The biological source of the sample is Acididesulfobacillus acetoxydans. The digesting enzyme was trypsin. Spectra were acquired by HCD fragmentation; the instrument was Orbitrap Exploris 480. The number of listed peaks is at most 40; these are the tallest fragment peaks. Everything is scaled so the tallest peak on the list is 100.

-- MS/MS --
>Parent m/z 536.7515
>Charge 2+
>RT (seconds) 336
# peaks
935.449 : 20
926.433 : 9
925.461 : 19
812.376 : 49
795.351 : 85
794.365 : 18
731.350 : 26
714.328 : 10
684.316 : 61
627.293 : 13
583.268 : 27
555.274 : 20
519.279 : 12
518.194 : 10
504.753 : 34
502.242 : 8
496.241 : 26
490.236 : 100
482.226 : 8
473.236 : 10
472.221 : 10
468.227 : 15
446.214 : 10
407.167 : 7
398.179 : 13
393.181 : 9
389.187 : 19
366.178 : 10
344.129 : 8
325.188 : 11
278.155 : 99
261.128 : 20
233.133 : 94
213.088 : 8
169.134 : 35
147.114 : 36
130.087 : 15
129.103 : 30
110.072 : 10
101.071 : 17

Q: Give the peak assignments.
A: 101.071: imm. Q, 110.072: imm. H, 129.103: y1-H2O, 130.087: y1-NH3, 147.114: y1, 213.088: PD internal, 233.133: a2, 261.128: b2, 278.155: y2, 325.188: b3-CH4SO, 344.129: PDM internal, 389.187: b3, 393.181: y3, 398.179: b7++, 407.167: GHPD internal, 472.221: y4-H2O, 490.236: y4, 504.753: precursor-CH4SO++, 555.274: a5, 583.268: b5, 627.293: y5, 684.316: y6, 731.350: b7-CH4SO, 794.365: y7-H2O, 795.351: b7, 812.376: y7, 925.461: y8

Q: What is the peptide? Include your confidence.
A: M(+15.99)LQGHPDMK
Estimated confidence: firm
Lower-ranked matches: none

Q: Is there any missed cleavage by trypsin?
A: No site was missed.

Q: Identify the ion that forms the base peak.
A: m/z 490.236 corresponds to y4, i.e. the last 4 residues (PDMK), charge 1+.

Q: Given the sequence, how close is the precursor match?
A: Since the calculated m/z is 536.7493, the error works out to +4.0 ppm.